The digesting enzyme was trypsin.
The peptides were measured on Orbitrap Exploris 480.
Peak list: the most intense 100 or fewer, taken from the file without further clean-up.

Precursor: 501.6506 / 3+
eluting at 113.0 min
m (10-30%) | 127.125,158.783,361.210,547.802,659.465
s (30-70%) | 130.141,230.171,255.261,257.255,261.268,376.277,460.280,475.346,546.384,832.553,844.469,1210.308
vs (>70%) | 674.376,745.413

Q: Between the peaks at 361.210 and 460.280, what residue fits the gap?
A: The residue matching the gap of 99.070 is valine (V), residue mass 99.068.

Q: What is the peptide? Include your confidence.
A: (tmt)-MVVDAVLAVK(tmt), 99%

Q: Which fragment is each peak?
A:
  674.376 b4
  745.413 b5
  475.346 y2
  546.384 y3
  376.277 y1
  460.280 b2
  130.141 tag reporter
  230.171 tag ion
  659.465 y4
  361.210 b1
  127.125 tag reporter

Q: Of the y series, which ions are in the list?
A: y1, y2, y3 and y4.

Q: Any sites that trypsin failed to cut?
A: None were missed.

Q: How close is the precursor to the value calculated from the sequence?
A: theoretical_mz=501.6509; error=-0.5 ppm.